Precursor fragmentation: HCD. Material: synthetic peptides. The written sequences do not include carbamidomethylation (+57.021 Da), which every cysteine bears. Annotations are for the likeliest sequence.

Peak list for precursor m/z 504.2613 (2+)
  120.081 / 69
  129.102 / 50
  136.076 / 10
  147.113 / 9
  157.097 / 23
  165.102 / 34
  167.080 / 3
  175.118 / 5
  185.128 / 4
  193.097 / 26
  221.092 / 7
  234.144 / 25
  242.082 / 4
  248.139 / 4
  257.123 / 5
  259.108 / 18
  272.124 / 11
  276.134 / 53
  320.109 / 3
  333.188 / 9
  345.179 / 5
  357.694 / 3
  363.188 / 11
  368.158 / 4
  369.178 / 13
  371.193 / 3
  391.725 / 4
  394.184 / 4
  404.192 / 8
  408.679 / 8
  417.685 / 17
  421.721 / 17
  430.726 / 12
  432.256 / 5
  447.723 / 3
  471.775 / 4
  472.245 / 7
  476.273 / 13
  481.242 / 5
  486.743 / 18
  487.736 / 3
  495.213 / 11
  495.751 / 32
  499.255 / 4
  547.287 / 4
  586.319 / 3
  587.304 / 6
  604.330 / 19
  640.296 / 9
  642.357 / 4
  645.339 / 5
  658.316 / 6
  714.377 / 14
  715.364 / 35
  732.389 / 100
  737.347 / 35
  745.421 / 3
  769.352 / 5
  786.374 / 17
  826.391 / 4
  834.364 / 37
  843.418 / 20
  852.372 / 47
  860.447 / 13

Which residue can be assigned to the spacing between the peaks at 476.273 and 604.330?
Gap: 128.057 | Match: glutamine (Q) | Residue mass: 128.059

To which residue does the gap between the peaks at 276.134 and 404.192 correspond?
With a residue mass of 128.059, glutamine (Q) matches the gap of 128.058.

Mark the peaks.
147.113 (y(1) +K); 234.144 (y(2) +S); 363.188 (y(3) +E); 476.273 (y(4) +L); 604.330 (y(5) +Q); 732.389 (y(6) +Q); 860.447 (y(7) +Q); 430.726 (y(7)^2+); 276.134 (b(2) +FQ); 404.192 (b(3) +Q); 645.339 (b(5) +QL); 129.102 (y(1)-H2O); 345.179 (y(3)-H2O); 586.319 (y(5)-H2O); 587.304 (y(5)-NH3); 714.377 (y(6)-H2O); 715.364 (y(6)-NH3); 357.694 (y(6)-H2O^2+); 843.418 (y(7)-NH3); 421.721 (y(7)-H2O^2+); 259.108 (b(2)-NH3); 248.139 (a(2)); 495.751 (prec-NH3^2+); 257.123 (internal QQ); 371.193 (internal QLE); 120.081 (imm(F))

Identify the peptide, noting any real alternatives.
FQQQLESK
Chance of being right: 99%

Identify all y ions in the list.
y1, y2, y3, y4, y5, y6 and y7.

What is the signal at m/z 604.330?
m/z 604.330: y(5), the last 5 residues (QLESK), charge 1+.

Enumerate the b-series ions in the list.
b2, b3 and b5.

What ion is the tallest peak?
That peak, m/z 732.389, is y(6): the last 6 residues (QQLESK), charge 1+.